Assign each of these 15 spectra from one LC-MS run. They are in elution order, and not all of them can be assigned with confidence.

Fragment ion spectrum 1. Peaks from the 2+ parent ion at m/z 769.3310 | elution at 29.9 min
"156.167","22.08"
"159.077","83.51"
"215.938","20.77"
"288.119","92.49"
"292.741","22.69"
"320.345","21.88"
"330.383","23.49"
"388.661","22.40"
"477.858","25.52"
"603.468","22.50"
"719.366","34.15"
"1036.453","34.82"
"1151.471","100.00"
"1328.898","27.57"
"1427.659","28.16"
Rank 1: SAEVDSDDTGGSAAQK
Estimated probability: 0.90
Other contenders: -
Mods: none; Share of listed intensity explained: 59%
Peak labels: b2 at 159.077, b3 at 288.119, y8 at 719.366, y11 at 1036.453, y12 at 1151.471

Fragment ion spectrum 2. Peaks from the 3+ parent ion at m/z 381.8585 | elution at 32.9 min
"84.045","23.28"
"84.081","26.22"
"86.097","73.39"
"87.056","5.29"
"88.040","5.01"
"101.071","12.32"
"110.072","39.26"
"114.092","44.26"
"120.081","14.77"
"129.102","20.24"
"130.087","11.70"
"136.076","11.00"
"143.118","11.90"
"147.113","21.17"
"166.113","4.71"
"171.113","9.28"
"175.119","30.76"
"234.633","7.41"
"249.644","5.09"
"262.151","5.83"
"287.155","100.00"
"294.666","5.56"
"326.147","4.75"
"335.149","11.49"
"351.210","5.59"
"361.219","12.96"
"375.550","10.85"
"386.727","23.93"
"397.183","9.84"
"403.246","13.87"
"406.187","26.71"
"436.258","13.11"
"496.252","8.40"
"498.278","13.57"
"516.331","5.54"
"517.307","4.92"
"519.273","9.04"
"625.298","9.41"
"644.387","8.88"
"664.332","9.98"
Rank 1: STHAVELAC[+57.0215]R
Estimated probability: 0.99
Other contenders: -
Mods: carbamidomethylation on C9; Share of listed intensity explained: 36%
Peak labels: immonium E-H2O at 84.045, immonium L/I at 86.097, immonium H at 110.072, y1 at 175.119, b3 at 326.147, y2 at 335.149, b4 at 397.183, y3 at 406.187, b5 at 496.252, y4 at 519.273, b6 at 625.298

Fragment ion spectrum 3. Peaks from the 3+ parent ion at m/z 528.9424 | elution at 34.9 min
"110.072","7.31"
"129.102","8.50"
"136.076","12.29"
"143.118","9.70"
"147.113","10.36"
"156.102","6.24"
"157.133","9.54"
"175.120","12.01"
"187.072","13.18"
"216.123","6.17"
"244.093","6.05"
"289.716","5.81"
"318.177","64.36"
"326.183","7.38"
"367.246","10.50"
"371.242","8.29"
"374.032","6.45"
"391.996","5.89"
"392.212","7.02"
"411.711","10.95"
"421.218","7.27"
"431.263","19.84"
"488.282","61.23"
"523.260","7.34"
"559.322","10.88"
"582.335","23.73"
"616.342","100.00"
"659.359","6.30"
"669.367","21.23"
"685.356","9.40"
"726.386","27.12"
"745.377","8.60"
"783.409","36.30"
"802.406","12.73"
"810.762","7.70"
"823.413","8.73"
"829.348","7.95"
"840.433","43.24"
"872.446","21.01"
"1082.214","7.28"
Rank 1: RPITGGSGGGEGAGLGGGK
Estimated probability: 0.99
Other contenders: -
Mods: none; Share of listed intensity explained: 80%
Peak labels: y1-H2O at 129.102, y1 at 147.113, b3-H2O++ at 175.120, GE internal at 187.072, GGE internal at 244.093, y4 at 318.177, b7-H2O++ at 326.183, b3 at 367.246, b9++ at 392.212, b10-H2O++ at 411.711, y11-H2O++ at 421.218, y5 at 431.263, y6 at 488.282, p-NH3+++ at 523.260, y7 at 559.322, b6 at 582.335, y8 at 616.342, b7 at 669.367, b8 at 726.386, y9 at 745.377, b9 at 783.409, y10 at 802.406, b10-NH3 at 823.413, b10 at 840.433

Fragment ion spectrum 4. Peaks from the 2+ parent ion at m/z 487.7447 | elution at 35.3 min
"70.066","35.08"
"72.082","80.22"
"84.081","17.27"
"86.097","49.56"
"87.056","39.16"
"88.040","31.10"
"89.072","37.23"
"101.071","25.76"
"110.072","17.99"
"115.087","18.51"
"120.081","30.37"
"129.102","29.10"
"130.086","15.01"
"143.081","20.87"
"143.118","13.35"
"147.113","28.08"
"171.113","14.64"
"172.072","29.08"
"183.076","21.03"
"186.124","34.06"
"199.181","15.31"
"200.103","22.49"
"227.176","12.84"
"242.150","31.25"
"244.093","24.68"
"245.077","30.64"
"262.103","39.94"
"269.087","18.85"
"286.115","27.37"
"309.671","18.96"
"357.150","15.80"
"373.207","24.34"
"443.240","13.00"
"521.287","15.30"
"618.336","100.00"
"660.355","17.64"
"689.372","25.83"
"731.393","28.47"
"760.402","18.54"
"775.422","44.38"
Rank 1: NGNAPFAQR
Estimated probability: 0.99
Other contenders: -
Mods: none; Share of listed intensity explained: 34%
Peak labels: immonium P at 70.066, a1 at 87.056, immonium Q at 101.071, immonium F at 120.081, b2 at 172.072, b3-NH3 at 269.087, b3 at 286.115, y5++ at 309.671, b4 at 357.150, y4 at 521.287, y5 at 618.336, y6 at 689.372

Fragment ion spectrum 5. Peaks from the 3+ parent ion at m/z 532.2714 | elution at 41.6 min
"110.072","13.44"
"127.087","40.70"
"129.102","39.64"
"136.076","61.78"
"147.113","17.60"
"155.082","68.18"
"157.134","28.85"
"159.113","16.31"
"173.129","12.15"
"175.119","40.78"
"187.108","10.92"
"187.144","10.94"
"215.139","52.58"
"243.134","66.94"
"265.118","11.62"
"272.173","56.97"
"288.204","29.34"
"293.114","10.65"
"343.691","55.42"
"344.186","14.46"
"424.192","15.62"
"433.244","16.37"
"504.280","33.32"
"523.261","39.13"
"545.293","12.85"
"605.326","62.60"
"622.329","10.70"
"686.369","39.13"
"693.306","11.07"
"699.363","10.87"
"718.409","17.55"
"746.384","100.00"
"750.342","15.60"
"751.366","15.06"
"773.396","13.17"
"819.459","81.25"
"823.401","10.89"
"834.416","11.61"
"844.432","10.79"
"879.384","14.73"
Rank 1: HTNAVVEAQNQDLR
Estimated probability: 0.99
Other contenders: -
Mods: none; Share of listed intensity explained: 16%
Peak labels: immonium H at 110.072, y1 at 175.119, y2 at 288.204, b4 at 424.192, b5 at 523.261, b6 at 622.329, b7 at 751.366, y6 at 773.396, y7 at 844.432

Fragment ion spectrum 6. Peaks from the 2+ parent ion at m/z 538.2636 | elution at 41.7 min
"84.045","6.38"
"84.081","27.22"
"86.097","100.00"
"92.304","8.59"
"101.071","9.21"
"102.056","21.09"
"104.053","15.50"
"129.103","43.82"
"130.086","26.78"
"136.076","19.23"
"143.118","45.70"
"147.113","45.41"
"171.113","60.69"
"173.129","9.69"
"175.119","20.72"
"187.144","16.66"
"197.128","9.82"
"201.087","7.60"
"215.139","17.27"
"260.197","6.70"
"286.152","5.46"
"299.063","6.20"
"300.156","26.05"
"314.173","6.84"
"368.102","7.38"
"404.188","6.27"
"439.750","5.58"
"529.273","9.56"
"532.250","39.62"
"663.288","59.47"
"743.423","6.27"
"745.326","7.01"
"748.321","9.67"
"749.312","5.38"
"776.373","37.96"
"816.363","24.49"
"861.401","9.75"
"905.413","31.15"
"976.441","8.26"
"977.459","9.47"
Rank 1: VAEIMQNDR
Estimated probability: 0.99
Other contenders: -
Mods: none; Share of listed intensity explained: 60%
Peak labels: immonium E-H2O at 84.045, immonium L/I at 86.097, immonium Q at 101.071, immonium E at 102.056, immonium M at 104.053, a2 at 143.118, b2 at 171.113, y1 at 175.119, AE internal at 201.087, b3 at 300.156, AEI internal at 314.173, y3 at 404.188, y4 at 532.250, y5 at 663.288, y6 at 776.373, y7 at 905.413, y8 at 976.441

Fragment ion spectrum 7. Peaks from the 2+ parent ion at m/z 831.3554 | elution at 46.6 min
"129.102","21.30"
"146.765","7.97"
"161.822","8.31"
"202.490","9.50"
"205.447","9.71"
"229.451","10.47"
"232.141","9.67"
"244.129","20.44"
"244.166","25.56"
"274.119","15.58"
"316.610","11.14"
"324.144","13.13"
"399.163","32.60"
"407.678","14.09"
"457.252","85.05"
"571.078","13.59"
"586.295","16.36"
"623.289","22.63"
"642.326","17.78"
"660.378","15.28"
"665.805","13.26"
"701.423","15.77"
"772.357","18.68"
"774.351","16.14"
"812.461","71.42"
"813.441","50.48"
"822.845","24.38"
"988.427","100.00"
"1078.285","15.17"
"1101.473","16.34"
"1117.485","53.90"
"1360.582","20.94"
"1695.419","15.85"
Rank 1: DWDKESEGEEPAGGR
Estimated probability: 0.99
Other contenders: -
Mods: none; Share of listed intensity explained: 48%
Peak labels: y2 at 232.141, DK internal at 244.129, a2 at 274.119, y5 at 457.252, y6 at 586.295, y12++ at 623.289, y8 at 772.357, p-NH3++ at 822.845, y10 at 988.427, y11 at 1117.485, y13 at 1360.582

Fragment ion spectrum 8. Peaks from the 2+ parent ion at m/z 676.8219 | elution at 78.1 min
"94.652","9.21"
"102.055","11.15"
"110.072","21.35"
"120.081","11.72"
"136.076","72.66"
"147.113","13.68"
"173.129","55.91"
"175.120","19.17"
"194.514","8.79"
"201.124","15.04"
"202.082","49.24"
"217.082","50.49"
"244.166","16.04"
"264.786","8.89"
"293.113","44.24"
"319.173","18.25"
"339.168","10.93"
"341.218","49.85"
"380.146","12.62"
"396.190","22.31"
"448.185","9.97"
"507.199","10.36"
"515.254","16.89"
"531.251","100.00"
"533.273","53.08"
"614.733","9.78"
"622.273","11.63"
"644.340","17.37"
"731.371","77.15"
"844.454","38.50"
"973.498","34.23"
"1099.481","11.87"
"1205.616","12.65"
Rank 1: SEYELSIPDSGR
Estimated probability: 0.99
Other contenders: -
Mods: none; Share of listed intensity explained: 63%
Peak labels: immonium E at 102.055, immonium Y at 136.076, LS-CO internal at 173.129, y1 at 175.120, LS internal at 201.124, b2 at 217.082, EY internal at 293.113, y3 at 319.173, b3 at 380.146, y5 at 531.251, b5 at 622.273, y6 at 644.340, y7 at 731.371, y8 at 844.454, y9 at 973.498

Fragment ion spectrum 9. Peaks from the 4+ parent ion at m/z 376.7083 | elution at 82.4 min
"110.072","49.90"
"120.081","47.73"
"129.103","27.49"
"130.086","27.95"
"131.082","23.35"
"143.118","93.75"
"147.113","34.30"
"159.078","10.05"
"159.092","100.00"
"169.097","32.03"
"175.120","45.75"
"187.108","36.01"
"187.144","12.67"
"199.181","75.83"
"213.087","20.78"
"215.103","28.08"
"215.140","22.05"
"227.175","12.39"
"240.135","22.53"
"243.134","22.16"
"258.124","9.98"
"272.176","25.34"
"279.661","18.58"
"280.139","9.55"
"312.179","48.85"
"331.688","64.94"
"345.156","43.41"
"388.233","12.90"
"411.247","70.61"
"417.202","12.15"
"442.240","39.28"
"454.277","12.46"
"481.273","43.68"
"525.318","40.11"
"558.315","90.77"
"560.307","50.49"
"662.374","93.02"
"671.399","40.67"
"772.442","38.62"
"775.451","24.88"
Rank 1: VDGISAWIHAAHVK
Estimated probability: 0.99
Other contenders: -
Mods: none; Share of listed intensity explained: 49%
Peak labels: immonium H at 110.072, y1-H2O at 129.103, y1-NH3 at 130.086, SA-CO internal at 131.082, y1 at 147.113, SA internal at 159.078, immonium W at 159.092, a2 at 187.108, b2 at 215.103, AW internal at 258.124, HAA internal at 280.139, y6++ at 331.688, SAW internal at 345.156, y7++ at 388.233, HAAH internal at 417.202, y4 at 454.277, y8++ at 481.273, y5 at 525.318, y10++ at 560.307, y6 at 662.374, y7 at 775.451
Likely interfering peptide: LLETLFVHR/3 at m/z 376.56, with y1 at 175.120, b2 at 227.175, y2 at 312.179, y3 at 411.247, y4 at 558.315, y5 at 671.399, y6 at 772.442

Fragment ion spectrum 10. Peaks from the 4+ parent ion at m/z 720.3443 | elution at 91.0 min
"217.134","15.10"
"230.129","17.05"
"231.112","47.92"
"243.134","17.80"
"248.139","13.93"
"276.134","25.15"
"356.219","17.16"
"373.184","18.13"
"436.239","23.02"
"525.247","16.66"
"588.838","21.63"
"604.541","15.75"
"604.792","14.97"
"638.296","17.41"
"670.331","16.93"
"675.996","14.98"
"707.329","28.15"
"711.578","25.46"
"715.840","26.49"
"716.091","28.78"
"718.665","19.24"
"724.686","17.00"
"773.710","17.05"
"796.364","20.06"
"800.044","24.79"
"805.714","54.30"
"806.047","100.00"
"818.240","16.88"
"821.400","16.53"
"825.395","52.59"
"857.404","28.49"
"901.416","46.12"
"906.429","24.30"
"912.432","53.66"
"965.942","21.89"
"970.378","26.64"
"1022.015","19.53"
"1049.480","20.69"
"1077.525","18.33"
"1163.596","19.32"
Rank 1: QFSTPFQLQC[+57.0215]HLENVHSPYESTTK
Estimated probability: 0.90
Other contenders: -
Mods: carbamidomethylation on C10; Share of listed intensity explained: 56%
Peak labels: LE internal at 243.134, a2 at 248.139, b2 at 276.134, PFQ internal at 373.184, y4 at 436.239, y9++ at 525.247, p-H2O++++ at 715.840, p-NH3++++ at 716.091, y20+++ at 805.714, y20+++ iso1 at 806.047, y14++ at 821.400, y7 at 825.395, b14-NH3++ at 857.404, y15++ at 901.416, b15-H2O++ at 906.429, y8 at 912.432, y9 at 1049.480, b9 at 1077.525

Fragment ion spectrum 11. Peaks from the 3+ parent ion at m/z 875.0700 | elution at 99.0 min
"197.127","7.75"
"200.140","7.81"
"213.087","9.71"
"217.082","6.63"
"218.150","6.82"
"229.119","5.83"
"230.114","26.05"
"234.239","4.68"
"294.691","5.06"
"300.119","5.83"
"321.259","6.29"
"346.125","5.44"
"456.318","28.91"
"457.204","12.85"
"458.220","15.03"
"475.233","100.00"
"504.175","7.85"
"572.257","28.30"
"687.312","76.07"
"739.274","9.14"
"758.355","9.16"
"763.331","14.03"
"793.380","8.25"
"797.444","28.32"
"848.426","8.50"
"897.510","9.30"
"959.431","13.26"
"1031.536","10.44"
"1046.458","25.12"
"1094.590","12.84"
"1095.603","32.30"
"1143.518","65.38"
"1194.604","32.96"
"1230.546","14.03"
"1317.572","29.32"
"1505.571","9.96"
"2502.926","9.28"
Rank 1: SSMSEQILDTTLSSPSSNAPDPC[+57.0215]AK
Estimated probability: 0.90
Other contenders: -
Mods: carbamidomethylation on C23; Share of listed intensity explained: 61%
Peak labels: y2-H2O at 200.140, PD internal at 213.087, SE internal at 217.082, y2 at 218.150, LD internal at 229.119, PSSNA internal at 457.204, y4 at 475.233, b5-H2O at 504.175, y11++ at 572.257, y6 at 687.312, y7 at 758.355, b7 at 763.331, y9 at 959.431, y10 at 1046.458, y11 at 1143.518, y12 at 1230.546, y13 at 1317.572

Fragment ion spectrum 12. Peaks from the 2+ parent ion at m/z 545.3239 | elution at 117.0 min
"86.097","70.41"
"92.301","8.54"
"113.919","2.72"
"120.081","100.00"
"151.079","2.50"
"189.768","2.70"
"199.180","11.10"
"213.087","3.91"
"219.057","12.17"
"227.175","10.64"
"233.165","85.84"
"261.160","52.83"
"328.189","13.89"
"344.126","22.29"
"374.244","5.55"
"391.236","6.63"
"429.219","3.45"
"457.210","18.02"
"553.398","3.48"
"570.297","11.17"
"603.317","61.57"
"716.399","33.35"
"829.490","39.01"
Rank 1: FLILPDMLK
Estimated probability: 0.75
Other contenders: -
Peak labels: immonium L/I at 86.097, immonium F at 120.081, LI-CO internal at 199.180, PD internal at 213.087, LI internal at 227.175, a2 at 233.165, b2 at 261.160, PDM internal at 344.126, b3 at 374.244, y3 at 391.236, LPDM internal at 457.210, y5 at 603.317, y6 at 716.399, y7 at 829.490

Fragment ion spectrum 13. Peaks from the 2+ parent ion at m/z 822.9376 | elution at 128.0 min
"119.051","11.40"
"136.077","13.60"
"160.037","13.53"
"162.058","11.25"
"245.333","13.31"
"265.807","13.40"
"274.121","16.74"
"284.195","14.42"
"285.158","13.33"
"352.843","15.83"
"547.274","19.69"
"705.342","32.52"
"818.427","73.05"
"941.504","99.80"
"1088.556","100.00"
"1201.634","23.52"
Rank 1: GLLC[+57.0215]LGNVISALGDDK
Estimated probability: 0.90
Other contenders: -
Mods: carbamidomethylation on C4; Share of listed intensity explained: 60%
Peak labels: LC[+57.0215] internal at 274.121, b3 at 284.195, LGN internal at 285.158, y5 at 547.274, y7 at 705.342, y8 at 818.427, y11 at 1088.556, y12 at 1201.634

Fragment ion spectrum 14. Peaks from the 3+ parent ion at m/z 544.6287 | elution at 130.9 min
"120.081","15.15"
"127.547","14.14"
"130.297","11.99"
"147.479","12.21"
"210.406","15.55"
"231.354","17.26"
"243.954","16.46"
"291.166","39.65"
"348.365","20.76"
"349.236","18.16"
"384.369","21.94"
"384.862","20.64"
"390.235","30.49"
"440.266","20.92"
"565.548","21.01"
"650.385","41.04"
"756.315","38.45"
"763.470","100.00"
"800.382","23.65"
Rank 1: ENDPSNVLLFLVGSK
Estimated probability: 0.90
Other contenders: -
Mods: none; Share of listed intensity explained: 53%
Peak labels: immonium F at 120.081, y3 at 291.166, y4 at 390.235, y6 at 650.385, b7 at 756.315, y7 at 763.470

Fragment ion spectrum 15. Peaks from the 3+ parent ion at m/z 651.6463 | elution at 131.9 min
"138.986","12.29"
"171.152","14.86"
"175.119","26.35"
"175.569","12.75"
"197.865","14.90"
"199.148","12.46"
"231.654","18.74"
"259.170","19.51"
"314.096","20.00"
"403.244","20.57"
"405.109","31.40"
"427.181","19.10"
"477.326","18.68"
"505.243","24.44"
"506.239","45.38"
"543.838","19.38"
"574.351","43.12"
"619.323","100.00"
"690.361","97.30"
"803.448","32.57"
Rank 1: DEC[+57.0215]LQFTANALALAMER
Estimated probability: 0.90
Other contenders: -
Mods: carbamidomethylation on C3; Share of listed intensity explained: 55%
Peak labels: y1 at 175.119, b3 at 405.109, y4 at 506.239, y5 at 619.323, y6 at 690.361, y7 at 803.448

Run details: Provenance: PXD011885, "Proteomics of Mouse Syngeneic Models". The sample analysed here came from Mus musculus. Lysis in 100 mM sodium carbonate; 20,000 g pellet as membrane fraction solubilised in RIPA; FASP digestion with trypsin/LysC; nano-LC C18 EASY-Spray column on Q Exactive, label-free (LFQ). Sample conditions: strain: MC38; tumor type: colorectal cancer; extract: membrane-enriched fraction. Digest: trypsin. Measured on Q Exactive (HCD).